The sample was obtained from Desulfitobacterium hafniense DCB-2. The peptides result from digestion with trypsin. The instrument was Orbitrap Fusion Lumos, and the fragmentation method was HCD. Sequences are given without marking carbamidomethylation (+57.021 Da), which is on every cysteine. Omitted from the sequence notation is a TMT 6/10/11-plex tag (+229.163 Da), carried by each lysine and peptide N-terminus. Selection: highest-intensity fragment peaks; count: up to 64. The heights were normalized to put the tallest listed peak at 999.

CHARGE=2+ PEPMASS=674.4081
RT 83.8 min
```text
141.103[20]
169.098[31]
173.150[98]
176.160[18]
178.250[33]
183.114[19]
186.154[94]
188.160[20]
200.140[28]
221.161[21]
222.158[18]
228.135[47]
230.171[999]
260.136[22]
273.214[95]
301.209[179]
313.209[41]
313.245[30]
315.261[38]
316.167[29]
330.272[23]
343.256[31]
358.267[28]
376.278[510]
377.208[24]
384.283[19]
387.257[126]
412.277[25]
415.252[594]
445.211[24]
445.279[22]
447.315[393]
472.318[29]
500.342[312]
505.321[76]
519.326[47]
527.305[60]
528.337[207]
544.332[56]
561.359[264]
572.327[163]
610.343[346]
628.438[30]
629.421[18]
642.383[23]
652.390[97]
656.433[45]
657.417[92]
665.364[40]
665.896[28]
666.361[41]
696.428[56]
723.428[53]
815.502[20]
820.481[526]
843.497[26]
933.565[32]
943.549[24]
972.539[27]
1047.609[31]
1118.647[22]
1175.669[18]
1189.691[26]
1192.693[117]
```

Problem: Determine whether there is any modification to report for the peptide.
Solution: None to report.

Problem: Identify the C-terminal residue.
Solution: K (lysine).

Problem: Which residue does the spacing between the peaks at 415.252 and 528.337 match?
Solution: Gap 113.085: leucine or isoleucine (L/I), residue mass 113.084.

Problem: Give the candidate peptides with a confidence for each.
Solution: ANIPAFEK (very strong)

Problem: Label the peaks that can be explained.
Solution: y1 = 376.278 | y2 = 505.321 | y3 = 652.390 | y4 = 723.428 | y5 = 820.481 | y6 = 933.565 | y7 = 1047.609 | b1 = 301.209 | b2 = 415.252 | b3 = 528.337 | b5 = 696.428 | b6 = 843.497 | b7 = 972.539 | y1-18 = 358.267 | a1 = 273.214 | a2 = 387.257 | a3 = 500.342 | a6 = 815.502 | prec-17(2+) = 665.896 | internal PA-28 = 141.103 | internal PA = 169.098 | internal NI-28 = 200.140 | internal NI = 228.135 | internal PAF = 316.167 | internal PAFE = 445.211 | intact tag = 230.171

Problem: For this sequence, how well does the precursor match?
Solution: The computed m/z is 674.4055; the error is therefore +3.9 ppm.